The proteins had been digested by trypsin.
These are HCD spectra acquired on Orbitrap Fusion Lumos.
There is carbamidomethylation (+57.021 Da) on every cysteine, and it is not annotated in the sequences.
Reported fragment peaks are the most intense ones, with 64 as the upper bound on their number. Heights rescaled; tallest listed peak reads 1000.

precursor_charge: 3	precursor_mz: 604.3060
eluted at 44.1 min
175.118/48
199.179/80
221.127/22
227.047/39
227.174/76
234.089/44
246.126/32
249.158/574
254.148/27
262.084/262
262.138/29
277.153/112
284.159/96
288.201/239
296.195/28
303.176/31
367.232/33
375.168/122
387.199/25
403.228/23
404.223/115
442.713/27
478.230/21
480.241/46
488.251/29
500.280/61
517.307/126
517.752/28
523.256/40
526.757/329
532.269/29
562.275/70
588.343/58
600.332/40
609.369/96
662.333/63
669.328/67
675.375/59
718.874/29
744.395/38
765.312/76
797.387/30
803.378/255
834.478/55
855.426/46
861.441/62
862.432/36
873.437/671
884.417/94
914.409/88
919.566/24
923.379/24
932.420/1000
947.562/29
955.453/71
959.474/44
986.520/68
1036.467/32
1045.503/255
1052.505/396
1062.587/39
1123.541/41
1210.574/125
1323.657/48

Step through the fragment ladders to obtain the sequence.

The 3+ precursor at m/z 604.3060 corresponds to a neutral mass of 1809.896 Da.

Starting from water plus a proton (19.018), the y series reads from the C-terminus:
y1 175.118: +156.100 = R
y2 288.201: +113.083 = L/I
y3 403.228: +115.027 = D
y4 532.269: +129.041 = E
y5 669.328: +137.059 = H
y6 797.387: +128.059 = Q
y7 884.417: +87.030 = S
y8 955.453: +71.036 = A
y9 1052.505: +97.052 = P
y10 1123.541: +71.036 = A
y11 1210.574: +87.033 = S
y12 1323.657: +113.083 = L/I
Delta mass, final y ion to intact peptide (MH+): 487.25 = a gap, not read here

b ions read from the N-terminal end; the starting point is a proton (1.007):
b2 262.084: +261.077 = a gap consistent with C(+57.02) + T, or M(+15.99) + N
b3 375.168: +113.084 = L/I
b4 488.251: +113.083 = L/I

From these steps alone: [261.077]LLLSAPASQHEDLR. I and L are not distinguished.

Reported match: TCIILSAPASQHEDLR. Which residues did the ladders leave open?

261.077: TC(cam), 261.078 by calculation
Peptide mass: 1809.904 Da (calculated).

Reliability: high, 99%
Annotated peaks: y1 175.118, a2 234.089, b2 262.084, y2 288.201, b3 375.168, y3 403.228, y7^2 442.713, y8^2 478.230, b4 488.251, y9-H2O^2 517.752, y9^2 526.757, y4 532.269, y10^2 562.275, y12^2 662.333, y5 669.328, y13^2 718.874, y6 797.387, y15^2 855.426, y7 884.417, y8 955.453, y9 1052.505, y10 1123.541, y11 1210.574, y12 1323.657